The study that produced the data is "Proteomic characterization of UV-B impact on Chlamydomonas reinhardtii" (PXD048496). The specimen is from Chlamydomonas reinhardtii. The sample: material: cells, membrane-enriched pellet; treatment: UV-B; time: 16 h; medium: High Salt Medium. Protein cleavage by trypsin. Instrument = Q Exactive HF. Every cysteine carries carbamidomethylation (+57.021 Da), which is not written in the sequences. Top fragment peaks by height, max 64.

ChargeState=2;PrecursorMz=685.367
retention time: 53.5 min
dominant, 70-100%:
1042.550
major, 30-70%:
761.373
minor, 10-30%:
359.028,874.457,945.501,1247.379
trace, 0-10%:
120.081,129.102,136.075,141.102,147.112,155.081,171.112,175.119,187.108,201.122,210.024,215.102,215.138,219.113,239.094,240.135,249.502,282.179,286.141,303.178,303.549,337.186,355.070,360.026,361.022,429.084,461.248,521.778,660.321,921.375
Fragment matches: y(1) (175.119), y(2) (303.178), y(5) (660.321), y(6) (761.373), y(7) (874.457), y(8) (945.501), y(9) (1042.550), y(9)^2 (521.778), b(2) (215.102), a(2) (187.108), int. LT (215.138), int. LPA (282.179)
Putative peptide: DVLPALTLEDQR
Estimated confidence: firm, 99%
Other contenders: none
Intensity explained: 69%
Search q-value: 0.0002
Protein: Uncharacterized protein (CHLRE_06g266900v5, A0A2K3DN15)
Position in protein: 236-247
Measured neutral mass: 1368.719 Da
Residues the ladder does not order: D1-V2, L8-D10